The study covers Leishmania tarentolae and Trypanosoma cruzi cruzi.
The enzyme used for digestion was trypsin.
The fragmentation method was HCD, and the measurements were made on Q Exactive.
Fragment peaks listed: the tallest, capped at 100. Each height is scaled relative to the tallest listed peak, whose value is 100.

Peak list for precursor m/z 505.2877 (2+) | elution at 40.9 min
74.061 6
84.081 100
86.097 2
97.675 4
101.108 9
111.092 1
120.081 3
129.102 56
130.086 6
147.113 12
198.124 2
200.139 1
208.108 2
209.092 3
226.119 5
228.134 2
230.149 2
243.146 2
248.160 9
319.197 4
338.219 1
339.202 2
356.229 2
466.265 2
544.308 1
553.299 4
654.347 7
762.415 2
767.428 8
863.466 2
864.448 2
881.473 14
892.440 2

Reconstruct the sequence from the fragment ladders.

In neutral form, the 2+ precursor at m/z 505.2877 has a mass of 1008.561 Da.

y-ion ladder, read starting at the C-terminus, from H2O plus a proton (19.018):
y1 147.113: +128.095 = K
y2 248.160: +101.047 = T
y3 319.197: +71.037 = A
y4 466.265: +147.068 = F
y5 553.299: +87.034 = S
y6 654.347: +101.048 = T
y7 767.428: +113.081 = L/I
y8 881.473: +114.045 = N
End of the y ladder to MH+: 128.10 = K

b series | from N-terminus | start H+ (1.007):
b2 243.146: +242.139 = a gap that may be E + L/I, or K + N (this step gives no order)
b3 356.229: +113.083 = L/I
b5 544.308: +188.079 = a gap that may be G + M, or S + T (this step gives no order)
b7 762.415: +218.107 = a gap that may be A + F (this step gives no order)
b8 863.466: +101.051 = T
From the final b ion to the whole peptide (MH+ minus water): 128.09 = K

Answer: the peptide is KNLTSFATK, with calculated mass 1008.560 Da. The ladders do not distinguish L from I.

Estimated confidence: firm
Fragment annotation: imm T 74.061, imm K-NH3 84.081, imm L/I 86.097, a1 101.108, imm F 120.081, y1-H2O 129.102, y1-NH3 130.086, y1 147.113, b2-NH3 226.119, y2-H2O 230.149, b2 243.146, y2 248.160, y3 319.197, b3-H2O 338.219, b3-NH3 339.202, b3 356.229, y4 466.265, b5 544.308, y5 553.299, y6 654.347, b7 762.415, y7 767.428, b8 863.466, y8-NH3 864.448, y8 881.473